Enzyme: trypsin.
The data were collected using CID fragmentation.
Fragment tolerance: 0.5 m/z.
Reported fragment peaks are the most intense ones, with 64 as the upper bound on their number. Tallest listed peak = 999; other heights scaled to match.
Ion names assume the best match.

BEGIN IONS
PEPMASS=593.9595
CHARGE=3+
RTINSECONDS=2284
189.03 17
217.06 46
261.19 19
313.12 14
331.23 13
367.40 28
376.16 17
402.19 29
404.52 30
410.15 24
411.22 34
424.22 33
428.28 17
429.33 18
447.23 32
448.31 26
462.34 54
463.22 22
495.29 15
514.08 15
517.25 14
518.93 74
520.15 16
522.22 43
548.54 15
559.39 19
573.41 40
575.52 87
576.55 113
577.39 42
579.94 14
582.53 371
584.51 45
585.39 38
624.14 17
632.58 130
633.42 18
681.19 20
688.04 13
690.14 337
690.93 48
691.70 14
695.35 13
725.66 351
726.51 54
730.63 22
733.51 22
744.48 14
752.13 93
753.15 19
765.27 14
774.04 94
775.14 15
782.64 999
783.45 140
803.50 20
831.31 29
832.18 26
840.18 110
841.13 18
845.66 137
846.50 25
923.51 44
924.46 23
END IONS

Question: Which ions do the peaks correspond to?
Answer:
- 923.51: y7
- 462.34: y7++
- 518.93: y8++
- 575.52: y9++
- 632.58: y10++
- 690.14: y11++
- 725.66: y12++
- 782.64: y13++
- 840.18: y14++
- 217.06: b2
- 402.19: b4
- 803.50: b14++
- 924.46: y7 isotope

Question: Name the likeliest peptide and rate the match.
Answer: TDNADNLIDLYKQTR
Conf.: high
Runners-up: none close